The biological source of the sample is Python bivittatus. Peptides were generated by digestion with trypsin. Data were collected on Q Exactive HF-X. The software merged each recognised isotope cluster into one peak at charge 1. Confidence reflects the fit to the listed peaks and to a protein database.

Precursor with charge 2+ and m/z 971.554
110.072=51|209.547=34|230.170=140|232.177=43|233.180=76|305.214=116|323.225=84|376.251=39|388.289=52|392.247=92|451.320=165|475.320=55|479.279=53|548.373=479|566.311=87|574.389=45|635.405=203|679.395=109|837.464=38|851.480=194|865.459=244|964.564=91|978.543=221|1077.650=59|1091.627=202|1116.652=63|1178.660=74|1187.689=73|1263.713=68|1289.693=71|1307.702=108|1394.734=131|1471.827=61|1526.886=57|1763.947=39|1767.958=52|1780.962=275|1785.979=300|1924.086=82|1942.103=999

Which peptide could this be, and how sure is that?
- (+304.21)-SSSLGELLSESPK(+304.21) (high)

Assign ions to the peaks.
tag ion (305.214); b1 (392.247); y1 (451.320); b2 (479.279); y2 (548.373); b3 (566.311); y3 (635.405); b4 (679.395); a6 (837.464); y5 (851.480); b6 (865.459); y6 (964.564); b7 (978.543); y7 (1077.650); b8 (1091.627); b9 (1178.660); y9 (1263.713); b10-H2O (1289.693); b10 (1307.702); b11 (1394.734); precursor (1942.103)

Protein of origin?
Pleckstrin homology domain-containing family O member 2 (PLEKHO2, A0A9F2NHA0), residues 428 to 440.

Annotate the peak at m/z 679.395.
m/z 679.395: b4, the first 4 residues (SSSL), charge 1+.